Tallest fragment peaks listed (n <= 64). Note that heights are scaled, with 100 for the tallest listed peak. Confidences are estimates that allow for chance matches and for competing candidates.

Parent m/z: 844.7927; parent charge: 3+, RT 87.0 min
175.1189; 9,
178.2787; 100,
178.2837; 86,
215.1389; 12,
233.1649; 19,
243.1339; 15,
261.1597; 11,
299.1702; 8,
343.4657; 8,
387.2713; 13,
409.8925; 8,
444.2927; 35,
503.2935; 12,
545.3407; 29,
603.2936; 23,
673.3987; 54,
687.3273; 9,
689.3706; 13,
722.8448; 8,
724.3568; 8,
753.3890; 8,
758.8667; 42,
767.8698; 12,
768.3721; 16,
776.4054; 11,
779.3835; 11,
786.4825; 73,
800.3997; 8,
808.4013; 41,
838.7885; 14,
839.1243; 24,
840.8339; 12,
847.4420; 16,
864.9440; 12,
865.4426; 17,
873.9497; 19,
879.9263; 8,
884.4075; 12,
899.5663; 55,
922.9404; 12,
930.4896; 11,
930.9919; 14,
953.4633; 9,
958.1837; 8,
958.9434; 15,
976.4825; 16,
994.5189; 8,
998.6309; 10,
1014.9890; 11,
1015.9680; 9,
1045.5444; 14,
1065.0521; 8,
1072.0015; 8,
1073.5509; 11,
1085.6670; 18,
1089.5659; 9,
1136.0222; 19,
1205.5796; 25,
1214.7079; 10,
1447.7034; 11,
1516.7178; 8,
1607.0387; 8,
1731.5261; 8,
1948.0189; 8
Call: INGYRIETEEIESVLLQTGLVR
Probability correct: 99%
Mass error: -1.3 ppm; Bonds covered: 11 of 21; From protein: Plipastatin synthase subunit A (ppsA, P39845); Position in protein: 1907-1928; Species: Bacillus subtilis; Precursor neutral mass: 2531.356 Da; Order taken from the database: I1-E10, L20-V21
Labelled peaks:
y1 175.1189
internal IE-CO 215.1389
internal IE 243.1339
y3 387.2713
y4 444.2927
y5 545.3407
b10(2+) 603.2936
y6 673.3987
b12(2+) 724.3568
b13-H2O(2+) 758.8667
b13(2+) 767.8698
b13(2+) isotope 768.3721
y7 786.4825
b14-H2O(2+) 808.4013
parent-H2O(3+) 838.7885
parent-NH3(3+) 839.1243
b15-H2O(2+) 864.9440
b15-NH3(2+) 865.4426
b15(2+) 873.9497
y8 899.5663
b16(2+) 930.4896
b16(2+) isotope 930.9919
b17(2+) 994.5189
y9 998.6309
b19(2+) 1073.5509
y10 1085.6670
b10 1205.5796
y11 1214.7079
b12 1447.7034
b13-H2O 1516.7178

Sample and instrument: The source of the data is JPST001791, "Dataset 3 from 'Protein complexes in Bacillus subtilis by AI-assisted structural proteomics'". The material is from Bacillus subtilis subsp. subtilis str. 168. Experimental condition: strain: 168; material: cells, soluble proteome; treatment: in-cell crosslinking with DSSO; extract: crosslinked peptides enriched by cation exchange and size exclusion chromatography. The proteins had been digested by trypsin. These spectra were measured on Orbitrap Fusion Lumos.